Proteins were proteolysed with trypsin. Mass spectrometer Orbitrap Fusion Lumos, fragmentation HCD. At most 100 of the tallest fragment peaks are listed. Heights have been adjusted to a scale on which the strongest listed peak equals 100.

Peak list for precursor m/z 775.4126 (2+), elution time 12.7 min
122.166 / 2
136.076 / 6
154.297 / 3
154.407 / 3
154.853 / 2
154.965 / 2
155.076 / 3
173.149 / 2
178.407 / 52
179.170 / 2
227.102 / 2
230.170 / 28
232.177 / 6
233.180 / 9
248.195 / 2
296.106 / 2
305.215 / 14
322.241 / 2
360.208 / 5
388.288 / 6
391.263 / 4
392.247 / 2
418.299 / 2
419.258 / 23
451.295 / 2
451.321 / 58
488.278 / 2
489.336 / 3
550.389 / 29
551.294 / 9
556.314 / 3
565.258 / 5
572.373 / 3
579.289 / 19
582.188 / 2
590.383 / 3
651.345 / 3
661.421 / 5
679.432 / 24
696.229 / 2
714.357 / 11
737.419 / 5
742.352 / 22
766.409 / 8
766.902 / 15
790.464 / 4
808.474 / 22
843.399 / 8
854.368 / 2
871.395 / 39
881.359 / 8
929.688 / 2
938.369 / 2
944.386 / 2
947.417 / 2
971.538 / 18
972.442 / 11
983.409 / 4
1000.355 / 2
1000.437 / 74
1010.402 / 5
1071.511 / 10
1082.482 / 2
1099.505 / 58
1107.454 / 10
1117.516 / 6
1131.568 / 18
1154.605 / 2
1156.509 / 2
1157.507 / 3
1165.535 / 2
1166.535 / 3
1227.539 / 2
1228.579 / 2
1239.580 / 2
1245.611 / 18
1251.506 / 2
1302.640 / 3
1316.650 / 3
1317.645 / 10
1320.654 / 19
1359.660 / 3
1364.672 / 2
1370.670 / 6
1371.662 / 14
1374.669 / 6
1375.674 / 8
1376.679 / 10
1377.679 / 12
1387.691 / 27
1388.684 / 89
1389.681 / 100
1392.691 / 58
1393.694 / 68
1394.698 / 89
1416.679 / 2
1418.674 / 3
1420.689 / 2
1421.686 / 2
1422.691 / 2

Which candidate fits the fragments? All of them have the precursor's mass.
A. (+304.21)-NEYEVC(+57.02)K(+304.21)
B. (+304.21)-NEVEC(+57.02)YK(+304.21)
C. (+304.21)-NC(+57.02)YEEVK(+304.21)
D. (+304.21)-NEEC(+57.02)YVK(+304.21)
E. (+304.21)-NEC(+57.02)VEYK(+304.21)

Option C: (+304.21)-NC(+57.02)YEEVK(+304.21).

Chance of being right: 99%
Explained peaks: 136.08: immonium Y, 305.22: cleaved tag, 391.26: a1, 419.26: b1, 451.32: y1, 550.39: y2, 551.29: a2, 579.29: b2, 582.19: int(C(+57.02)YEE), 661.42: y3-18, 679.43: y3, 714.36: a3, 742.35: b3, 766.41: precursor-18(2+), 766.90: precursor-17(2+), 790.46: y4-18, 808.47: y4, 843.40: a4, 854.37: b4-17, 871.40: b4, 971.54: y5, 972.44: a5, 983.41: b5-17, 1000.44: b5, 1071.51: a6, 1082.48: b6-17, 1099.51: b6, 1131.57: y6